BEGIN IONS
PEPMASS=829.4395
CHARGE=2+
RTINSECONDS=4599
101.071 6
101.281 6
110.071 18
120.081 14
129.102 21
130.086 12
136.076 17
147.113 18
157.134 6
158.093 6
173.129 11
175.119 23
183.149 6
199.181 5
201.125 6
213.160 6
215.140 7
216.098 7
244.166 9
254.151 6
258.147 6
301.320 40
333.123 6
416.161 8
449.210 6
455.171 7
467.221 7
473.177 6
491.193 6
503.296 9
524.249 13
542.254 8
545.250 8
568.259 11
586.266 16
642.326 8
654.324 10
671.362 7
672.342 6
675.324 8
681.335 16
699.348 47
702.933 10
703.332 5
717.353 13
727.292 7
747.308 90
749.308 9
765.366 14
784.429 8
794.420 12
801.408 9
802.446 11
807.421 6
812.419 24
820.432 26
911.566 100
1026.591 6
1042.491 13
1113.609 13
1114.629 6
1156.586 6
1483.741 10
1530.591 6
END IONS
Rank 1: (ac)-MNTRSDPVVIVSAAR
Estimated probability: 90%
Mods: acetylation on the N-terminus; Chemical formula: C69H120N22O23S; Theoretical neutral mass: 1656.8617 Da; Matched intensity: 35%; Bond coverage: 6 of 14; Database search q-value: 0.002; Protein: Acetyl-Coenzyme A acetyltransferase 3 (Acat3, Q80X81); Position in protein: 1-15; Order taken from the database: M1-R4, P7-V9, V11-A14
Matched peaks:
158.093,y1-NH3
175.119,y1
258.147,int VSA
503.296,y5
545.250,b4
747.308,b6
820.432,precursor-H2O^2
911.566,y9
1026.591,y10
1042.491,b9
1113.609,y11
1483.741,b14

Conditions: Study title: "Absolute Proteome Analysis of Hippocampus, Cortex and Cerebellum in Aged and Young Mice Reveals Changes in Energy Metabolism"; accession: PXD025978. The biological material was derived from Mus musculus. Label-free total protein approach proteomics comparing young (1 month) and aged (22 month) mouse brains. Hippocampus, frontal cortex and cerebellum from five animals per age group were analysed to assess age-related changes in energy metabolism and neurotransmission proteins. The sample: strain: C57BL/10J; extract: SDS lysate, MED FASP LysC and trypsin digest. Proteins were subjected to digestion with trypsin. Measured on Q Exactive HF (HCD).